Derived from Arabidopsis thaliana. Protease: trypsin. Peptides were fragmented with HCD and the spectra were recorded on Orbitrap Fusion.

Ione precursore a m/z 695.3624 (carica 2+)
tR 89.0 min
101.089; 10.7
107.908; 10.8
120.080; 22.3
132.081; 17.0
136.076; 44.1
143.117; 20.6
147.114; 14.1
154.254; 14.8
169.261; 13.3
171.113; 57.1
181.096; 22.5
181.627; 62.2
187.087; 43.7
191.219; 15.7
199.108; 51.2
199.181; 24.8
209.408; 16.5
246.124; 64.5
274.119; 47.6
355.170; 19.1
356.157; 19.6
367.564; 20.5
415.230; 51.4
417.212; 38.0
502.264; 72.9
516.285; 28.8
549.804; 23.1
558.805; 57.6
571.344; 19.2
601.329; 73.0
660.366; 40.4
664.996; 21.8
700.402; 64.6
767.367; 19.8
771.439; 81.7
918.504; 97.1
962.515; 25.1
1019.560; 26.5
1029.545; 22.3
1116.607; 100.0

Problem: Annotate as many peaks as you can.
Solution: y1 +K at 147.114; y4 +PNG at 415.230; y5 +S at 502.264; y6 +V at 601.329; y7 +V at 700.402; y8 +A at 771.439; y9 +F at 918.504; y10 +T at 1019.560; y11 +P at 1116.607; y11²⁺ at 558.805; b2 +SW at 274.119; y11-H2O²⁺ at 549.804; a2 at 246.124; internal AV-CO at 143.117; internal AV at 171.113; internal PT-H2O at 181.096; internal PT at 199.108; internal SPNG at 356.157; internal PTFA at 417.212; internal PTFAV at 516.285; immonium F at 120.080

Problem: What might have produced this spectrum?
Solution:
1. SWPTFAVVSPNGK, 0.99

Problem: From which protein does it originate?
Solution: Protein SUPPRESSOR OF QUENCHING 1, chloroplastic (SOQ1, Q8VZ10), residues 501 to 513; number of other genes with the same peptide: 4.

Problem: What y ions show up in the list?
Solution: y1, y4, y5, y6, y7, y8, y9, y10 and y11.

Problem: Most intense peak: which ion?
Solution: Peak m/z 1116.607 -> y11: the last 11 residues (PTFAVVSPNGK), charge 1+.